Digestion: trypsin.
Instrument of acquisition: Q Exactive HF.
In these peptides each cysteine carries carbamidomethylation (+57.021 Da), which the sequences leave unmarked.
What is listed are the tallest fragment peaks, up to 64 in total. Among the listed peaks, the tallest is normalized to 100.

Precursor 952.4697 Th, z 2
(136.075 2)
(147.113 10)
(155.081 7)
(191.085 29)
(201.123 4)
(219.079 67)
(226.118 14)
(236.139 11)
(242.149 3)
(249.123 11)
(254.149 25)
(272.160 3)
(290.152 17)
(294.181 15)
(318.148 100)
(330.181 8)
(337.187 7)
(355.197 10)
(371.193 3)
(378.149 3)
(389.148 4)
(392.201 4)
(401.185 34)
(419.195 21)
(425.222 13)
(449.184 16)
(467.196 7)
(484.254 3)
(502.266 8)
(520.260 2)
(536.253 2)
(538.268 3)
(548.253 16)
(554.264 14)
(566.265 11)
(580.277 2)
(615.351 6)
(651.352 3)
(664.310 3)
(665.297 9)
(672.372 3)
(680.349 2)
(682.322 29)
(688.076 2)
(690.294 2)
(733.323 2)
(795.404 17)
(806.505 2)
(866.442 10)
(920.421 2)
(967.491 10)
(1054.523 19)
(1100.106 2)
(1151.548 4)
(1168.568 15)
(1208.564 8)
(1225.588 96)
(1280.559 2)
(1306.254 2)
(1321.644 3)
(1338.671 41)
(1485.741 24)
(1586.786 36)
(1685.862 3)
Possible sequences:
  MSVTFIGNSTAIQEMFK - 0.70
  M(+15.99)AVTFIGNSTAIQEMFK - 0.20
More than one sequence is compatible with the scan.
Precursor neutral mass: 1902.925 Da
Fragment annotation for the leading candidate: b3 318.148, y11 1225.588, b2 219.079, y12 1338.671, y14 1586.786, b4-H2O 401.185, a2 191.085, y5 682.322, y13 1485.741, b4 419.195, y9 1054.523, y6 795.404, a3 290.152, b5-H2O 548.253, y2 294.181, y10 1168.568, y4 554.264, y3 425.222, b5 566.265, internal TF 249.123, y7 866.442, y8 967.491, y1 147.113, y5-NH3 665.297, y11-NH3 1208.564, internal VT 201.123, internal QEM 389.148, y10-NH3 1151.548, internal IQ 242.149, internal IQE 371.193, y15 1685.862, y8++ 484.254, a5 538.268, y5-H2O 664.310, y12-NH3 1321.644, y4-H2O 536.253, b9-NH3 920.421